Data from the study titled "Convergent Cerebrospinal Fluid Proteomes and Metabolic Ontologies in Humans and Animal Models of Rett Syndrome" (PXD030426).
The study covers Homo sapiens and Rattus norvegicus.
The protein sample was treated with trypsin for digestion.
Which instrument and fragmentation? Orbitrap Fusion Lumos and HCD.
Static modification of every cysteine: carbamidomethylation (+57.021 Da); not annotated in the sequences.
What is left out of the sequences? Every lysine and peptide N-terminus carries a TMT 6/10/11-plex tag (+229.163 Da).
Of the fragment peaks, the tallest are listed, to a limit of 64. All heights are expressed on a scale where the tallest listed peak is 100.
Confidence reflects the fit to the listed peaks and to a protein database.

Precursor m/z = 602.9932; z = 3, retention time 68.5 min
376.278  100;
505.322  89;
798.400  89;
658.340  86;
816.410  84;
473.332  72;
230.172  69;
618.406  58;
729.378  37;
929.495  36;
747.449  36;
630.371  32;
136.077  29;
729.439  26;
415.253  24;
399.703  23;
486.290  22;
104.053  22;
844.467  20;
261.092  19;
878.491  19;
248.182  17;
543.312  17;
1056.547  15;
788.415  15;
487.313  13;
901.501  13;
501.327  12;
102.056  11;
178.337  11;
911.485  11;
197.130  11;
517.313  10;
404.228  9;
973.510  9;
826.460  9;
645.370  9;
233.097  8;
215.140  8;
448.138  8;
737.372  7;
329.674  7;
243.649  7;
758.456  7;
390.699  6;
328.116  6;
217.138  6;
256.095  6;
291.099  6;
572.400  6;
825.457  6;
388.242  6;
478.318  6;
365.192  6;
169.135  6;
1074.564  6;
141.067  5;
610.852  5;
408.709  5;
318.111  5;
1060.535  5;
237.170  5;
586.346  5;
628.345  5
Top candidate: GQAGDASLMELEK (0.99)
Taxon: Homo sapiens
Neutral mass: 1805.958 Da
Specificity: one end was not made by the enzyme
Assigned peaks:
376.278,y1
505.322,y2
618.406,y3
747.449,y4
878.491,y5
415.253,b2
486.290,b3
543.312,b4
658.340,b5
729.378,b6
816.410,b7
929.495,b8
1060.535,b9
487.313,y2-H2O
729.439,y4-H2O
798.400,b7-H2O
911.485,b8-H2O
788.415,a7
901.501,a8
233.097,ME-CO internal
261.092,ME internal
102.056,E immonium
104.053,M immonium
230.172,intact tag